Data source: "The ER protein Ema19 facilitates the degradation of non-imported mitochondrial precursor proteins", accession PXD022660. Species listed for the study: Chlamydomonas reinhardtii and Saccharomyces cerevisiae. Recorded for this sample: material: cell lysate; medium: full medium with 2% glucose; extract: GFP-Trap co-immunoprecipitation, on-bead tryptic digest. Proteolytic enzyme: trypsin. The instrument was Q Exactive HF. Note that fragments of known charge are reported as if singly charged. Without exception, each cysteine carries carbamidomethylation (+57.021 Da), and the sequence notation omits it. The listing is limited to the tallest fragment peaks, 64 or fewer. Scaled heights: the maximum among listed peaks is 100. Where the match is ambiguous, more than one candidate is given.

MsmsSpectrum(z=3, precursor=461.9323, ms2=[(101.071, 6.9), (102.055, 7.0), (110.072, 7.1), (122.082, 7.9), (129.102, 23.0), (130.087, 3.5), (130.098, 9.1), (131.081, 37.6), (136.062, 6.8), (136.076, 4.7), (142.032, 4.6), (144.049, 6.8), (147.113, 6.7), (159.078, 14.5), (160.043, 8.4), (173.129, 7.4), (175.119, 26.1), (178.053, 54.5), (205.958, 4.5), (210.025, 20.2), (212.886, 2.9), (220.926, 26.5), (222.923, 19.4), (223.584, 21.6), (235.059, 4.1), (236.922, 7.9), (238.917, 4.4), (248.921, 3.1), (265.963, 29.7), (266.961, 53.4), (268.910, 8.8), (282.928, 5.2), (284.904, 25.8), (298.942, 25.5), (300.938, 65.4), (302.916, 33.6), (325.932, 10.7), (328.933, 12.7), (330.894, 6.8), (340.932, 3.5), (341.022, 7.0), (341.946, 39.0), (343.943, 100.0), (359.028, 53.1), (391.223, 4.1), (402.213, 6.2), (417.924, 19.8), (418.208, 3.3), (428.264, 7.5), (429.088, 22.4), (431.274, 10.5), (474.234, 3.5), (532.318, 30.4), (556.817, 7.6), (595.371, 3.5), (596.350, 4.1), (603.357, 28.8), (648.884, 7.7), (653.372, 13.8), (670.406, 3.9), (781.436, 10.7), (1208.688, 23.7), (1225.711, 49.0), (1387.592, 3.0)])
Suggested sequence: SAIRPAGQATQKR - 0.99
Molecular formula: C57H102N22O18
Error: +0.6 ppm
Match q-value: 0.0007
Observed mass: 1382.775 Da
Peptide ends: one end was not made by the enzyme
Residues the ladder does not order: P5-A6, Q11-K12
Matched peaks: 175.119 y1 +R | 431.274 y3 +QK | 532.318 y4 +T | 603.357 y5 +A | 556.817 y10 2+ | 1225.711 y11 +I | 648.884 y12 2+ +A | 159.078 b2 +SA | 428.264 b4 +IR | 596.350 b6 +PA | 653.372 b7 +G | 781.436 b8 +Q | 391.223 b8 2+ | 1208.688 y11-NH3 | 131.081 a2 | 101.071 imm. Q